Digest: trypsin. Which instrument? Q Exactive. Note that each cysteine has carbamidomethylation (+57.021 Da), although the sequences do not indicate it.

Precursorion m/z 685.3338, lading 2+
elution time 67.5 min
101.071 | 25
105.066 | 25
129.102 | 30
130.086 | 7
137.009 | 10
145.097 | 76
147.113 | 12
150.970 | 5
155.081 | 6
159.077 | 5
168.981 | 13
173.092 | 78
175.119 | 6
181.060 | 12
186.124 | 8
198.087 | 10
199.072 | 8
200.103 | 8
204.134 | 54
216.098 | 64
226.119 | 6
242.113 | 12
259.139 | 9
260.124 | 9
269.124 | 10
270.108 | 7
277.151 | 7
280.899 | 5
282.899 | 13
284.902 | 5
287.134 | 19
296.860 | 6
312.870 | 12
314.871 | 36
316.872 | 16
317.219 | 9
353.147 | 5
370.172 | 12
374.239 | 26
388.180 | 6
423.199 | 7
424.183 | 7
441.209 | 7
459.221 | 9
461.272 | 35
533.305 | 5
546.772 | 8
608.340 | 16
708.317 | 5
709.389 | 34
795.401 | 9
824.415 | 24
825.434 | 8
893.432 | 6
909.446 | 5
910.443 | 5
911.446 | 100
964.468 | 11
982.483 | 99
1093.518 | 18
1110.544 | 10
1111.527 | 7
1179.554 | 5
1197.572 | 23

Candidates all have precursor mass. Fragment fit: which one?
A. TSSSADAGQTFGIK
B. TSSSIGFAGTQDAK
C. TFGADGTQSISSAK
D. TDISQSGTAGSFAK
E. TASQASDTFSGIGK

E
How many b and y ions does each candidate match? 2 for A, 2 for B, 1 for C, 1 for D and 16 for E.

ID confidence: 99%
Annotated peaks:
m/z 911.446: y9
m/z 982.483: y10
m/z 173.092: b2
m/z 145.097: a2
m/z 216.098: internal-SQ
m/z 204.134: y2
m/z 461.272: y5
m/z 709.389: y7
m/z 129.102: y1-18
m/z 374.239: y4
m/z 101.071: Q immonium
m/z 824.415: y8
m/z 1197.572: y12
m/z 287.134: internal-ASQ
m/z 1093.518: y11-17
m/z 608.340: y6
m/z 370.172: b4-18
m/z 242.113: b3-18
m/z 147.113: y1
m/z 964.468: y10-18
m/z 1110.544: y11
m/z 198.087: internal-SQ-18
m/z 269.124: internal-ASQ-18
m/z 459.221: b5
m/z 260.124: b3
m/z 317.219: y3
m/z 186.124: y2-18
m/z 546.772: y11-18^2
m/z 200.103: internal-QA
m/z 130.086: y1-17
m/z 441.209: b5-18
m/z 155.081: b2-18
m/z 893.432: y9-18
m/z 388.180: b4
m/z 159.077: internal-AS
m/z 1179.554: y12-18